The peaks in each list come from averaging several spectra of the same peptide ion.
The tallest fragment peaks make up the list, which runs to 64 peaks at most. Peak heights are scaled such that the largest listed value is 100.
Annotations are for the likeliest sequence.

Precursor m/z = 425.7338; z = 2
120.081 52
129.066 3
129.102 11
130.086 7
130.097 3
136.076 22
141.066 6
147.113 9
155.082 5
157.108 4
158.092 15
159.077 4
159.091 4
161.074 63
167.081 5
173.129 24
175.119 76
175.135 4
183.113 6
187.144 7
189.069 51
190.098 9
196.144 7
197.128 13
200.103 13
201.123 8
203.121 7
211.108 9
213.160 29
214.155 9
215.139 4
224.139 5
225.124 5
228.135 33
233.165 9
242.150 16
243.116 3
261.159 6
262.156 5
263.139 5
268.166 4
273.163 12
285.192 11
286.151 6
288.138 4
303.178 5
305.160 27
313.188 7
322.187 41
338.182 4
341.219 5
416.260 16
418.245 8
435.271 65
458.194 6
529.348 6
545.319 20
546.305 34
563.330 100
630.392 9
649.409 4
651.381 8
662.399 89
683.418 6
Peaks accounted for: 120.081: imm(F), 157.108: y1-H2O+, 158.092: y1-NH3+, 161.074: a2+, 175.119: y1+, 189.069: b2+, 214.155: internal QI-CO, 228.135: internal VQ, 233.165: internal IF-CO, 242.150: internal QI, 261.159: internal IF, 288.138: b3+, 305.160: y2-NH3+, 322.187: y2+, 341.219: internal VQI, 418.245: y3-NH3+, 435.271: y3+, 545.319: y4-H2O+, 546.305: y4-NH3+, 563.330: y4+, 662.399: y5+
Assignment: GMVQIFR
Confidence: 99%
Monoisotopic mass: 849.4531 Da; Source protein: Cellulose synthase catalytic subunit [UDP-forming] (bcsA, P37653); Protein positions: 500-506

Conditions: Material from Escherichia coli was analysed. Fragmentation type: HCD.